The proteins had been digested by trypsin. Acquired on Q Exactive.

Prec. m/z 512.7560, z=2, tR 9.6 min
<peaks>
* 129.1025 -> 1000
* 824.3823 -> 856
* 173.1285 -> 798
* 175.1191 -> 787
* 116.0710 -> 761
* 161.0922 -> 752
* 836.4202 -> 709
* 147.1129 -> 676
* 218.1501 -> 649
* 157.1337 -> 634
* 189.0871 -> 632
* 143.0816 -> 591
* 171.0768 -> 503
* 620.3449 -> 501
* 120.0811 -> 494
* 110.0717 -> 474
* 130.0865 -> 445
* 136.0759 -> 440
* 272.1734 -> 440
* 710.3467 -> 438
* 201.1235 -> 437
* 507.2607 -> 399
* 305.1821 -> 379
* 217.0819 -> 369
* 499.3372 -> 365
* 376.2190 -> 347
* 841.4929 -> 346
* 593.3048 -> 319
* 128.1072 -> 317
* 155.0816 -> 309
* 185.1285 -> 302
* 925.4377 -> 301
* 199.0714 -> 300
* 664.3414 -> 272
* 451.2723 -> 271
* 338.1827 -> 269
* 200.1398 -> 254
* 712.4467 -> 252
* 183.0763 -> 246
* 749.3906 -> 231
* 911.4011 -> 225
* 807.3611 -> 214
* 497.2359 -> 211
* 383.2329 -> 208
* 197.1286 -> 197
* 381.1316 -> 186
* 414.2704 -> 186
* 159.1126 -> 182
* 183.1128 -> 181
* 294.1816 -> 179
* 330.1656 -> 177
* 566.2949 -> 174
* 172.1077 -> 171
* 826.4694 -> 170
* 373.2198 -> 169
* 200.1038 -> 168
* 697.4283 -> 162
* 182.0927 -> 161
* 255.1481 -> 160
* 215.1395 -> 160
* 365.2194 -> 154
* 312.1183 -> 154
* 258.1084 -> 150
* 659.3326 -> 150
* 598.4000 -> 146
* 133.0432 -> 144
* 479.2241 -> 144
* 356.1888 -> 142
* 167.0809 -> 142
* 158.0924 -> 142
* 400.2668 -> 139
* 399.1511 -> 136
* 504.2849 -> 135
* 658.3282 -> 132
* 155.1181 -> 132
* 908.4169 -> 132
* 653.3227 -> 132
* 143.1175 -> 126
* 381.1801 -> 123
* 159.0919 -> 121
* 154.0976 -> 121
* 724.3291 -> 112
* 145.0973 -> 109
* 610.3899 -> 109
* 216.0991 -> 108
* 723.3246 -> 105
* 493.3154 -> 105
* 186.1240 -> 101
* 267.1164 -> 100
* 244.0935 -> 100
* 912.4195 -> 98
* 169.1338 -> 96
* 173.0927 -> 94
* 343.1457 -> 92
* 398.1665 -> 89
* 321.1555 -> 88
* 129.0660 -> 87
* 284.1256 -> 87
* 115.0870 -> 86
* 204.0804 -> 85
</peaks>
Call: VTNGSDLYR, probability 99%
Modifications: none | Elemental formula: C43H69N13O16 | Calculated monoisotopic mass: 1023.4985 Da | Matched intensity: 17% | Bonds covered: 7 of 8 | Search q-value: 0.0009
Annotated peaks: 136.0759: Y immonium, 158.0924: y1-NH3, 173.1285: a2, 175.1191: y1, 183.1128: b2-H2O, 201.1235: b2, 321.1555: y2-NH3, 338.1827: y2, 566.2949: y4, 653.3227: y5, 710.3467: y6, 807.3611: y7-NH3, 908.4169: y8-NH3, 925.4377: y8